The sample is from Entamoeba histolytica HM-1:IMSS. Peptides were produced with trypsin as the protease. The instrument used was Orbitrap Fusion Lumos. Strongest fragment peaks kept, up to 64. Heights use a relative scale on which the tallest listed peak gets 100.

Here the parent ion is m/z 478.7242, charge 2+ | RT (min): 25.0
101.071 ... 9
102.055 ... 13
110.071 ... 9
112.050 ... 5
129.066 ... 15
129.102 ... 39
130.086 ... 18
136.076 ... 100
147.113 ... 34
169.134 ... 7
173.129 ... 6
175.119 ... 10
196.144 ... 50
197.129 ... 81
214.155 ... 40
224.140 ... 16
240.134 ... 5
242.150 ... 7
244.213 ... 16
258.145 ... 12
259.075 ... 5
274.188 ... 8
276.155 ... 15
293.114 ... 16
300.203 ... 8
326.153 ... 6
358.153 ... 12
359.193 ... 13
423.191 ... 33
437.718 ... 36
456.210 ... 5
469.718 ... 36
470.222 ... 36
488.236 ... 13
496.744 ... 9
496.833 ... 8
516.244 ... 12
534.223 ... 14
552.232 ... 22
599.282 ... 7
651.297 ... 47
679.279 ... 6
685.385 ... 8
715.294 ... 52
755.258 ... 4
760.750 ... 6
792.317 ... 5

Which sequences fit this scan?
1. QIYEM(ox)EK	very high, 99%

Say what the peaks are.
a1 101.071, imm. E 102.055, y1-H2O 129.102, y1-NH3 130.086, imm. Y 136.076, y1 147.113, a2 214.155, b2-H2O 224.140, b2 242.150, y2-H2O 258.145, y2 276.155, YE internal 293.114, y5-CH4SO^2 326.153, y5^2 358.153, y3-CH4SO 359.193, y3 423.191, prec-H2O^2 469.718, prec-H2O^2+i 470.222, y4-CH4SO 488.236, b4-H2O 516.244, y4-H2O 534.223, y4 552.232, y5-CH4SO 651.297, y5 715.294, b6-H2O 792.317

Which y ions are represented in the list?
y1, y2, y3, y4 and y5.

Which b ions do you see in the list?
b2.